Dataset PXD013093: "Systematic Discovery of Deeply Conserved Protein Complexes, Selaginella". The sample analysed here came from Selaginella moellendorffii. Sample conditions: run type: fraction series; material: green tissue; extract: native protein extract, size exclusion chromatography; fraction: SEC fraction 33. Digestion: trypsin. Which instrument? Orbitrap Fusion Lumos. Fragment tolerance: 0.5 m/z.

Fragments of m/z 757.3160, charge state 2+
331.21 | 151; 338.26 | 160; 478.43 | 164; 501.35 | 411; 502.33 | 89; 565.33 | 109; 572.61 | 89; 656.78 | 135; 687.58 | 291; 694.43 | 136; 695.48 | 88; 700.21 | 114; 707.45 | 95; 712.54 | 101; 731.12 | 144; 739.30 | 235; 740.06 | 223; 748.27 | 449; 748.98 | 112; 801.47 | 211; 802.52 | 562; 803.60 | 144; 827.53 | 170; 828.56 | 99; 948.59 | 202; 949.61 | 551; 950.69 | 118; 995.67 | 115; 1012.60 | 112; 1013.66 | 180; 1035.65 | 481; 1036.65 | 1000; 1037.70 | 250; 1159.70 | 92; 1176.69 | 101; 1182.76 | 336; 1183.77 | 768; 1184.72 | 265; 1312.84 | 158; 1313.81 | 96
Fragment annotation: 338.26 -> y2 +YR | 501.35 -> y3 +Y | 572.61 -> y4 +A | 687.58 -> y5 +N(deam) | 802.52 -> y6 +D | 949.61 -> y7 +F | 1036.65 -> y8 +S | 1183.77 -> y9 +F | 1312.84 -> y10 +E | 331.21 -> b3 +NSE | 478.43 -> b4 +F | 565.33 -> b5 +S | 712.54 -> b6 +F | 827.53 -> b7 +D | 1013.66 -> b9 +N(deam)A | 1176.69 -> b10 +Y | 694.43 -> b6-H2O | 995.67 -> b9-H2O | 1159.70 -> b10-NH3 | 748.27 -> parent-H2O^2+ | 502.33 -> y3 M+1 | 803.60 -> y6 M+1 | 828.56 -> b7 M+1 | 950.69 -> y7 M+1 | 1037.70 -> y8 M+1 | 1184.72 -> y9 M+1 | 1313.81 -> y10 M+1
Ranking:
- NSEFSFDN(deam)AYYR (probable)
Modifications: deamidation on N8; Calculated mass: 1512.6157 Da; Error: +1.1 ppm; Explained intensity: 73%; Order not fixed by the main ion series: N1-S2, Y11-R12